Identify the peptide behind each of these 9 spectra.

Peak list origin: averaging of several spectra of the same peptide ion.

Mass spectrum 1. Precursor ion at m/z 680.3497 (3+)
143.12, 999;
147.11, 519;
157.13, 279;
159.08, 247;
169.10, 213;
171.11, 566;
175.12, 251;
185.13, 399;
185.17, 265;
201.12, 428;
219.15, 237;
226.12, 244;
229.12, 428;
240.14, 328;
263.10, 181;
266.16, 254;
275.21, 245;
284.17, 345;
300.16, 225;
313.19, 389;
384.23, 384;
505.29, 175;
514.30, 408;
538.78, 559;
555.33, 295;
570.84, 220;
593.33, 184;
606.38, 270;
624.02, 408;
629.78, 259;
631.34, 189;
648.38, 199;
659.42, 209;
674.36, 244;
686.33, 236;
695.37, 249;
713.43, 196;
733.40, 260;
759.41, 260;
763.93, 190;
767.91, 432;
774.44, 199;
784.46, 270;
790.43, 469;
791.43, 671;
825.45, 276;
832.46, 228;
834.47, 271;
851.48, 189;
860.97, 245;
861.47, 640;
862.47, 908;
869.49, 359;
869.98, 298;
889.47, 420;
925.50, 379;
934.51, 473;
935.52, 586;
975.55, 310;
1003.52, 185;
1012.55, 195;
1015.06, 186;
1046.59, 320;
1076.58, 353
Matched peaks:
y1 +K 147.11
y2 +H 284.17
y5 +SAL 555.33
y13^2+ 767.91
y16^3+ +DNK 631.34
b2 +FD 263.10
b10^2+ 629.78
b11^2+ +L 686.33
y2-18 266.16
precursor-18^3+ 674.36
Assignment: FDNKGDRFYDLISALHK
Est. probability: 90%
Modifications: none; Matched intensity: 14%

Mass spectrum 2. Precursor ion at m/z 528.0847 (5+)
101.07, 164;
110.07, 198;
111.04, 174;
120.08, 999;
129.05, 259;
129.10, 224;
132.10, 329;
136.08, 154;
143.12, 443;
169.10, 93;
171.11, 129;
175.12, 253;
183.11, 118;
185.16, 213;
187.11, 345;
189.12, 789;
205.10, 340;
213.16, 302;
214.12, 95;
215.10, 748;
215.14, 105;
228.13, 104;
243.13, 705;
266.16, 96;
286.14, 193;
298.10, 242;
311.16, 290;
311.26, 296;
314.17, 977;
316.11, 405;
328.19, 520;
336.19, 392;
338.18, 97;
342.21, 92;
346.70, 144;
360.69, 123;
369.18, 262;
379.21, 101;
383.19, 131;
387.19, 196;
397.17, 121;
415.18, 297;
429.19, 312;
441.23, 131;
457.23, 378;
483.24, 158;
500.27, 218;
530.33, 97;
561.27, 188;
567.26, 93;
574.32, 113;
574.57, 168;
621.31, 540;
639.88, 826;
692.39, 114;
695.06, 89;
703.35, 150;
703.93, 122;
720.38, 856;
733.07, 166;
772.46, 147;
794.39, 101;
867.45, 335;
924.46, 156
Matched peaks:
y1 +R 175.12
y12^2+ 639.88
y13^2+ +K 703.93
y14^2+ +H 772.46
y19^3+ 733.07
b3 +GAV 228.13
a2 101.07
Imm-H 110.07
Imm-F 120.08
Imm-Y 136.08
Assignment: GAVN(deam)PDEFYVHKPTLAANRPAIVR
Est. probability: 90%
Modifications: deamidation on N4; Matched intensity: 18%

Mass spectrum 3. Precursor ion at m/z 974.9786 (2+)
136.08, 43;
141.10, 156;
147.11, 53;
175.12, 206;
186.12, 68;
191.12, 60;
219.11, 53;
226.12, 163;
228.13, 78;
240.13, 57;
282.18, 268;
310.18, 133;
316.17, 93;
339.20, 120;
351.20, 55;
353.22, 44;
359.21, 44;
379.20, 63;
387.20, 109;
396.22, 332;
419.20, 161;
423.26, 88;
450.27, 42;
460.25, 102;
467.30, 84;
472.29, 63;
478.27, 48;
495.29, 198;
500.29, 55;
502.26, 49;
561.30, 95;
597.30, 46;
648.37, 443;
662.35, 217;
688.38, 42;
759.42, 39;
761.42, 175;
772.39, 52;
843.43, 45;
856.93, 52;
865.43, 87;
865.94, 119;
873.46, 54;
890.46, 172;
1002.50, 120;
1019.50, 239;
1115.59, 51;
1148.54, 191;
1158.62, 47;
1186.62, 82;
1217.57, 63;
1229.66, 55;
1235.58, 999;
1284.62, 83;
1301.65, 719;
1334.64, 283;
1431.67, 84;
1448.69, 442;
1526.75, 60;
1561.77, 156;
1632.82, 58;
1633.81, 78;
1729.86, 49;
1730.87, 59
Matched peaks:
y1 +R 175.12
y4 +GLD 460.25
y5 +T 561.30
y6 +T 662.35
y7 +V 761.42
y8 +E 890.46
y9 +E 1019.50
y10 +E 1148.54
y11 +S 1235.58
y12 +V 1334.64
b2 +FA 219.11
b3 +P 316.17
b4 +A 387.20
b5 +L 500.29
y11-18 1217.57
y13-18 1431.67
y16-18^2+ 856.93
b6-18 597.30
a2 191.12
a4 359.21
a5 472.29
internal-APA 240.13
internal-PAL 282.18
internal-APAL 353.22
Assignment: FAPALN(deam)VSEEEVTTGLDR
Est. probability: 99%
Modifications: deamidation on N6; Matched intensity: 44%

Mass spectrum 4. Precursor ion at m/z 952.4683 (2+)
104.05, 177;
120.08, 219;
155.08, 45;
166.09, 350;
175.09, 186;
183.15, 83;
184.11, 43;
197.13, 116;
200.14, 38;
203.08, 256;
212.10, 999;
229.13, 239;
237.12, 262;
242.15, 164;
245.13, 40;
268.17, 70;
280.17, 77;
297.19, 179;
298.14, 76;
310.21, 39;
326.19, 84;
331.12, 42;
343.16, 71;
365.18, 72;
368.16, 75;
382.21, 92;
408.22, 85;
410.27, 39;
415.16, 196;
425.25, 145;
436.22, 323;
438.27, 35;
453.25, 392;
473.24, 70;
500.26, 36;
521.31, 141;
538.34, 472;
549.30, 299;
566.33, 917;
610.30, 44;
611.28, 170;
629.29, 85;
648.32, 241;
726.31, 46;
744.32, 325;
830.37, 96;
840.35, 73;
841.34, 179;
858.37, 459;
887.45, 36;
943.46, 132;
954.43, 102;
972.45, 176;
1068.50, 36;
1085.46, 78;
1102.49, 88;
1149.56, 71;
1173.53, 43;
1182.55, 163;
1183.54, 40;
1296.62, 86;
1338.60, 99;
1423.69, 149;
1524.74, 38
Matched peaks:
y1 +F 166.09
y2 +A 237.12
y3 +M 368.16
y12 1338.60
b3 +GAL 242.15
b5 +PN 453.25
b6 +I 566.33
b14 1423.69
b5-17 436.22
b6-17 549.30
a5 425.25
a6 538.34
precursor-18^2+ 943.46
internal-IPG 268.17
internal-TDN 331.12
internal-DNL 343.16
internal-NIPG 382.21
internal-PGME 415.16
internal-LPNI 438.27
internal-PNIPGM 610.30
internal-PGMELT 629.29
Imm-M 104.05
Imm-F 120.08
Assignment: GALPNIPGMELTDNLMAF
Est. probability: 90%
Modifications: none; Matched intensity: 47%

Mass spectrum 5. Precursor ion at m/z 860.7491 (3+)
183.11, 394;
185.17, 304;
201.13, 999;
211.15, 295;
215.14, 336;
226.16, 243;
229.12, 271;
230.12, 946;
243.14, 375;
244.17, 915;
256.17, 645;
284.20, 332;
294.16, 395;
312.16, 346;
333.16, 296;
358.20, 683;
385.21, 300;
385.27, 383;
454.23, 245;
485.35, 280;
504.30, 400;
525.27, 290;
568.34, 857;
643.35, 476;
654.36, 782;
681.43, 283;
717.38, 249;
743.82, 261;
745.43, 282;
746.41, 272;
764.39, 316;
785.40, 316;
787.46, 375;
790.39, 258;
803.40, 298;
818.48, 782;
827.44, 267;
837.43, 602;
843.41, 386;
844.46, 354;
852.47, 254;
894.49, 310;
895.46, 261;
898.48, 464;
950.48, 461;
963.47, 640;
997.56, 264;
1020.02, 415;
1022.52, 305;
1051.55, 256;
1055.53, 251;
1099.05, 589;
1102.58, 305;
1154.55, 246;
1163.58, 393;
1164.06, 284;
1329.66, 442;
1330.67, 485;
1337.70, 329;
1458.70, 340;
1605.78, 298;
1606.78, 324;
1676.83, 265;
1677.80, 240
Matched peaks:
y2 +PK 244.17
y4 +LK 485.35
y7 +YMD 894.49
y8 +Q 1022.52
y11 +GSY 1329.66
y12 +E 1458.70
y13 +F 1605.78
y13^2+ 803.40
y14 +A 1676.83
y15^2+ +L 895.46
b2 +EV 229.12
y2-18 226.16
b3-18 312.16
a2 201.13
internal-ALA 256.17
y11 13C 1330.67
y13 13C 1606.78
Assignment: EVTQN(deam)FALAFEGSYQYMDLKPK
Est. probability: 90%
Modifications: deamidation on N5; Matched intensity: 28%

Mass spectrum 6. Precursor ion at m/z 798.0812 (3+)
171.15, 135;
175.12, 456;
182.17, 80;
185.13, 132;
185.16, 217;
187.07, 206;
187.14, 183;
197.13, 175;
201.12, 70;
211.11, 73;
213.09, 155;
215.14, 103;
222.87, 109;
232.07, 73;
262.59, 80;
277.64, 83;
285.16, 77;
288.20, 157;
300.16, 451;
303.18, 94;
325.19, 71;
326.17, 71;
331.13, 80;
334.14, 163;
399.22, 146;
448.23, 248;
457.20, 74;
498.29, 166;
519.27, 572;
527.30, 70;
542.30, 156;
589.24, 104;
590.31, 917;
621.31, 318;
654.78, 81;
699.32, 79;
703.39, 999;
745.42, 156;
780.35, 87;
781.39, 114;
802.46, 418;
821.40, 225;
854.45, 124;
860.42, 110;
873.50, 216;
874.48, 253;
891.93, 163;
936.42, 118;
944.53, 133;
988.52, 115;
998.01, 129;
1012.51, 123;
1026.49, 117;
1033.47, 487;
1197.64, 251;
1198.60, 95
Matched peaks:
y1 +R 175.12
y2 +L 288.20
y3 +C(cam) 448.23
y4 +A 519.27
y5 +A 590.31
y6 +L 703.39
y7 +V 802.46
y8 +A 873.50
y9 +A 944.53
b2 +GE 187.07
b3 +L 300.16
b4 +V 399.22
b5 +V 498.29
b11^2+ 542.30
b12 +D 1198.60
y19-18^2+ 988.52
internal-LA 185.13
internal-AC(cam) 232.07
Assignment: GELVVLGRN(deam)GSDYSAAVLAAC(cam)LR
Est. probability: 99%
Modifications: deamidation on N9 and carbamidomethylation on C21; Matched intensity: 52%

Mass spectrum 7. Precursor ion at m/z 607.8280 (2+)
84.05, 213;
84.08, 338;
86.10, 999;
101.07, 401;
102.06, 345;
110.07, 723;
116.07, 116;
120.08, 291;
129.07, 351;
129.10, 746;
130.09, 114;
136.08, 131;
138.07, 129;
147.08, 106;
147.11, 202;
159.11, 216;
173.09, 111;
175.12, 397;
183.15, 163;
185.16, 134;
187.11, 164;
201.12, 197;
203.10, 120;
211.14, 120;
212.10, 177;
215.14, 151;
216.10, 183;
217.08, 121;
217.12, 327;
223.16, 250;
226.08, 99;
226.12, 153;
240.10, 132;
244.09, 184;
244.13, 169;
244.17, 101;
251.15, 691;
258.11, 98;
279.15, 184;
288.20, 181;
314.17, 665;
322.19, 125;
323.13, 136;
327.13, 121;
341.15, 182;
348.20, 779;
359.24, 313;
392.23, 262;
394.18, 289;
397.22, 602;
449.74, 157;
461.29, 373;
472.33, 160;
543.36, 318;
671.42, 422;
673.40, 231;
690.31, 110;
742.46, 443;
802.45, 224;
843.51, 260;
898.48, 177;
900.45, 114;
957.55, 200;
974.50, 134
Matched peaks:
y1 +R 175.12
y2 +L 288.20
y3 +A 359.24
y4 +I 472.33
y5 +A 543.36
y6 +Q 671.42
y7 +A 742.46
y8 +T 843.51
y9 +N 957.55
b2 +GA 129.07
b3 +E 258.11
b3-18 240.10
a2 101.07
Imm-E-18 84.05
Imm-L/I 86.10
Imm-E 102.06
Assignment: GAENTAQAIALR
Est. probability: 99%
Modifications: none; Matched intensity: 31%

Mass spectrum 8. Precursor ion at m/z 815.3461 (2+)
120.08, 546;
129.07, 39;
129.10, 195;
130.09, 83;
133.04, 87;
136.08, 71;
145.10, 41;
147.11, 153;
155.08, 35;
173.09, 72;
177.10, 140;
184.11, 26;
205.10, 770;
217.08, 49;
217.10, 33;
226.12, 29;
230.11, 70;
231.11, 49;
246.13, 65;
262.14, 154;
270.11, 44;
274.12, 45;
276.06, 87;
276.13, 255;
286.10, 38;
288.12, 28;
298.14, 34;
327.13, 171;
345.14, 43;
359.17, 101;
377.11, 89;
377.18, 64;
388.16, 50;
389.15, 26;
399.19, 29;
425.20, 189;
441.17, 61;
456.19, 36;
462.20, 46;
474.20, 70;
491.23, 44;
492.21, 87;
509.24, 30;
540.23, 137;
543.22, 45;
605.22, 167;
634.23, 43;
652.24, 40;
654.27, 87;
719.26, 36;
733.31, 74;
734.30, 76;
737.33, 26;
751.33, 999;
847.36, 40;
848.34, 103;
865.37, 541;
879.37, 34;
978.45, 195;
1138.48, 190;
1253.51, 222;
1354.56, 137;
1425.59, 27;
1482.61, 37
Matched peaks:
y1 +K 147.11
y2 +D 262.14
y3 +Y 425.20
y4 +D 540.23
y5 +N 654.27
y6 +P 751.33
y7 +N 865.37
y8 +I 978.45
y9 +C(cam) 1138.48
y10 +D 1253.51
y11 +T 1354.56
y12 +A 1425.59
y13 +G 1482.61
b2 +FG 205.10
b3 +A 276.13
b4 +T 377.18
b5 +D 492.21
b6 +C(cam) 652.24
b8 +IN 879.37
y1-18 129.10
y1-17 130.09
y6-18 733.31
y6-17 734.30
y7-18 847.36
y7-17 848.34
b4-18 359.17
b5-18 474.20
b6-18 634.23
a2 177.10
internal-GA 129.07
internal-AT-28 145.10
internal-AT-18 155.08
internal-AT 173.09
internal-TD 217.08
internal-GAT 230.11
internal-C(cam)I-28 246.13
internal-ATD-18 270.11
internal-C(cam)I 274.12
internal-DC(cam) 276.06
internal-ATD 288.12
internal-PND 327.13
internal-GATD 345.14
internal-TDC(cam) 377.11
internal-C(cam)IN 388.16
internal-DC(cam)I 389.15
internal-NPND 441.17
internal-PNDYD 605.22
Imm-F 120.08
Imm-C(cam) 133.04
Imm-Y 136.08
Assignment: FGATDC(cam)INPNDYDK
Est. probability: 99%
Modifications: carbamidomethylation on C6; Matched intensity: 93%

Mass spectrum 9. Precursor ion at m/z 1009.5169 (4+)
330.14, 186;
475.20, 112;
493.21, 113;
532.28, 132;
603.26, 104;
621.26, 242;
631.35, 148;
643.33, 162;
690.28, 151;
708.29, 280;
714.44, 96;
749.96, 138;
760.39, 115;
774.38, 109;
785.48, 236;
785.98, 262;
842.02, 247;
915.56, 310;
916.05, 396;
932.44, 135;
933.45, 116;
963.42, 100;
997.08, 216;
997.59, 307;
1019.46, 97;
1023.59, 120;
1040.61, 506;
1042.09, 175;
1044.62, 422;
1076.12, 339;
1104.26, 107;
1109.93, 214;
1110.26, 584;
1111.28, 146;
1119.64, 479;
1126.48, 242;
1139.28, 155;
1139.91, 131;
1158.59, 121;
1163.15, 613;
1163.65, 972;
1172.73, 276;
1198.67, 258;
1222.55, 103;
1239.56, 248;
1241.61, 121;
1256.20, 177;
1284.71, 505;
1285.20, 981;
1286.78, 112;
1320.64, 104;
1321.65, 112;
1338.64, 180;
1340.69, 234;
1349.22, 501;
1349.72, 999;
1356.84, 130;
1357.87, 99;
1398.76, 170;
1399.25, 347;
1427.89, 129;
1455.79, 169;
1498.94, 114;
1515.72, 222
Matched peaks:
y11 1044.62
y12 +K 1172.73
y14 +AI 1356.84
y15 +A 1427.89
y15^2+ 714.44
y16^2+ +A 749.96
y17^2+ +A 785.48
y18^2+ +L 842.02
y19^2+ +F 915.56
y20^2+ +Y 997.08
y21^2+ +S 1040.61
y22^2+ +A 1076.12
y23^2+ +S 1119.64
y24^2+ +S 1163.15
y25^2+ +A 1198.67
y26^2+ +D 1256.20
y27^2+ +G 1284.71
y28^2+ +E 1349.22
y29^2+ +V 1398.76
y34^3+ 1109.93
b4 330.14
b5 +Y 493.21
b6 +Q 621.26
b7 +S 708.29
b10 +PGT 963.42
b11 +Y 1126.48
b12 +L 1239.56
b13 +V 1338.64
y28-17^2+ 1340.69
b5-18 475.20
b6-18 603.26
b7-18 690.28
b12-17 1222.55
b13-18 1320.64
b31-18^2+ 1515.72
internal-PGTYL 532.28
internal-PGTYLV 631.35
y17^2+ 13C 785.98
y19^2+ 13C 916.05
y20^2+ 13C 997.59
y34^3+ 13C 1110.26
y24^2+ 13C 1163.65
y27^2+ 13C 1285.20
b13-18 13C 1321.65
y28^2+ 13C 1349.72
y29^2+ 13C 1399.25
Assignment: GGQSYQSPGTYLVEGDASSASYFLAAAAIKGGTVKVTGIGR
Est. probability: 99%
Modifications: none; Matched intensity: 86%

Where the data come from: The origin of the sample is Escherichia coli. Fragmentation was done with HCD.